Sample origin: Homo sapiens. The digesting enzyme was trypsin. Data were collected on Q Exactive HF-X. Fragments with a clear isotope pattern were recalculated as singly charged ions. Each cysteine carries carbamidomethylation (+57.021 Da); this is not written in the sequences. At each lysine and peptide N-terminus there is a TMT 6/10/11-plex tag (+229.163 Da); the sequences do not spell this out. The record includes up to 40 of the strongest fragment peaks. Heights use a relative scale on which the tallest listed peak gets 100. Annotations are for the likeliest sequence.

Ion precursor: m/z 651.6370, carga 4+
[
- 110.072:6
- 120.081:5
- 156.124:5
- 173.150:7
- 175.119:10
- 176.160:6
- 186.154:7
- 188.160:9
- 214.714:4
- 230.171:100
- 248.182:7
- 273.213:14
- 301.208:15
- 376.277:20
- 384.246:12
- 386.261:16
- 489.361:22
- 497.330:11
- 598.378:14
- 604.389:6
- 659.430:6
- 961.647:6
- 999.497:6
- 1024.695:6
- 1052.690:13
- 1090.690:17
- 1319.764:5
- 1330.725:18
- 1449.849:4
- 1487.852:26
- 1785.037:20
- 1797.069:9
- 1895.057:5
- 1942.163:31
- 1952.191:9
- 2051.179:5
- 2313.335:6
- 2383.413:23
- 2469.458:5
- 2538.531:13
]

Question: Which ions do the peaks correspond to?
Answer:
230.17,whole tag
273.21,a1
301.21,b1
376.28,y1
384.25,b2-CH4SO
489.36,y2
497.33,b3-CH4SO
598.38,b4-CH4SO
604.39,y3
961.65,y4
1052.69,b6-CH4SO
1090.69,y5
1319.76,y8
1449.85,b11-CH4SO
1487.85,y10
1942.16,y12
2051.18,b14-CH4SO

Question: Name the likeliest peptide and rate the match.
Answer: AM[Oxidation]LTPKPAGGDEKDIK (confident, 99%)

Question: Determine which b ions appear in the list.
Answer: b1.

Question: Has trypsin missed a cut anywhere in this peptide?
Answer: Count: 1. Location: after K13.